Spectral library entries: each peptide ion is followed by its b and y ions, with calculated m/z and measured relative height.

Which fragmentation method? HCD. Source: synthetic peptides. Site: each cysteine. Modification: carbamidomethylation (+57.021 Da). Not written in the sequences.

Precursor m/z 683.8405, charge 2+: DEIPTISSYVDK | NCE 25
```
(245.077 56) <b2+>
(358.161 12) <b3+>
(505.264 72) <y9++>
(561.806 10) <y10++>
(611.304 2) <y5+>
(698.336 8) <y6+>
(811.420 5) <y7+>
(912.467 5) <y8+>
(1009.520 100) <y9+>
(1122.604 3) <y10+>
```

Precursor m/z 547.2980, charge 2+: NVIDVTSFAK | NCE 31
```
(147.113 6) <y1+>
(214.119 45) <b2+>
(218.150 3) <y2+>
(327.203 7) <b3+>
(365.218 7) <y3+>
(442.230 2) <b4+>
(452.250 8) <y4+>
(553.298 14) <y5+>
(652.366 15) <y6+>
(767.393 54) <y7+>
(880.477 100) <y8+>
```

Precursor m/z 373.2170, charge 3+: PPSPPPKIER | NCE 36
```
(175.119 52) <y1+>
(195.113 14) <b2+>
(273.174 2) <y4++>
(282.145 29) <b3+>
(304.162 16) <y2+>
(321.700 27) <y5++>
(351.203 3) <b7++>
(370.227 73) <y6++>
(379.198 29) <b4+>
(417.246 41) <y3+>
(418.753 23) <y7++>
(462.269 2) <y8++>
(476.250 4) <b5+>
(545.341 31) <y4+>
(642.393 100) <y5+>
(739.446 74) <y6+>
(836.499 28) <y7+>
(923.531 11) <y8+>
```

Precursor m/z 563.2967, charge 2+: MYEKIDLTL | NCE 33
```
(132.102 100) <y1+>
(233.150 83) <y2+>
(295.111 34) <b2+>
(390.683 7) <b6++>
(424.154 23) <b3+>
(497.749 3) <b8++>
(552.249 15) <b4+>
(665.333 22) <b5+>
(702.440 19) <y6+>
(780.360 58) <b6+>
(831.482 43) <y7+>
(893.444 51) <b7+>
(994.546 38) <y8+>
```